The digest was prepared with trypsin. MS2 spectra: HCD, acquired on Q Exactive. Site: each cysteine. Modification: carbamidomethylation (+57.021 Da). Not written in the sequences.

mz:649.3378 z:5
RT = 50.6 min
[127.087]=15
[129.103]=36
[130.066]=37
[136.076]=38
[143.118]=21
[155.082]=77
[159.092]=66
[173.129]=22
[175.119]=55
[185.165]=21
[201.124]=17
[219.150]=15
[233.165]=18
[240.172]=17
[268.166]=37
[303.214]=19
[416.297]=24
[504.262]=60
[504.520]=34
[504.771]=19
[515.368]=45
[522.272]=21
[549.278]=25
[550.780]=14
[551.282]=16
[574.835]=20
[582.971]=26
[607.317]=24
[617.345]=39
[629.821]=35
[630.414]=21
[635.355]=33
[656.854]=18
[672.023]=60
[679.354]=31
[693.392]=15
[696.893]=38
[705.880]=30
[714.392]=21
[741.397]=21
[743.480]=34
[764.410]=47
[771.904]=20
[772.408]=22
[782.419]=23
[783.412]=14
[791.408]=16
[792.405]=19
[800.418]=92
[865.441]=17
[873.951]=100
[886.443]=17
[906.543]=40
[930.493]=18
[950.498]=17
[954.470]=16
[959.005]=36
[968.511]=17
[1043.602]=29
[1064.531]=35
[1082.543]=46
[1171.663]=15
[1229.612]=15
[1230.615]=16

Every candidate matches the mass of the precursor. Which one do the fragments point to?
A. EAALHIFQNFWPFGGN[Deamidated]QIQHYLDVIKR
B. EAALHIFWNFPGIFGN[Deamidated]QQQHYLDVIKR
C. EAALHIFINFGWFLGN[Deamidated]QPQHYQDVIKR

Answer B: EAALHIFWNFPGIFGN[Deamidated]QQQHYLDVIKR.

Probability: 0.90
What each peak is:
| m/z | ion |
|---|---|
| 127.09 | internal PG-CO |
| 136.08 | imm. Y |
| 155.08 | internal PG |
| 159.09 | imm. W |
| 175.12 | y1 |
| 268.17 | internal PGI |
| 303.21 | y2 |
| 416.30 | y3 |
| 504.26 | b5-H2O |
| 515.37 | y4 |
| 522.27 | b5 |
| 582.97 | y14^3+ |
| 617.35 | b6-H2O |
| 635.36 | b6 |
| 672.02 | y17^3+ |
| 705.88 | y11-NH3^2+ |
| 714.39 | y11^2+ |
| 743.48 | y6 |
| 764.41 | b7-H2O |
| 771.90 | y12^2+ |
| 772.41 | y12^2+ isotope |
| 782.42 | b7 |
| 791.41 | y13-H2O^2+ |
| 800.42 | y13^2+ |
| 865.44 | y14-NH3^2+ |
| 873.95 | y14^2+ |
| 906.54 | y7 |
| 930.49 | y15^2+ |
| 950.50 | b8-H2O |
| 959.01 | y16^2+ |
| 968.51 | b8 |
| 1043.60 | y8 |
| 1064.53 | b9-H2O |
| 1082.54 | b9 |
| 1171.66 | y9 |
| 1229.61 | b10 |
| 1230.62 | b10 isotope |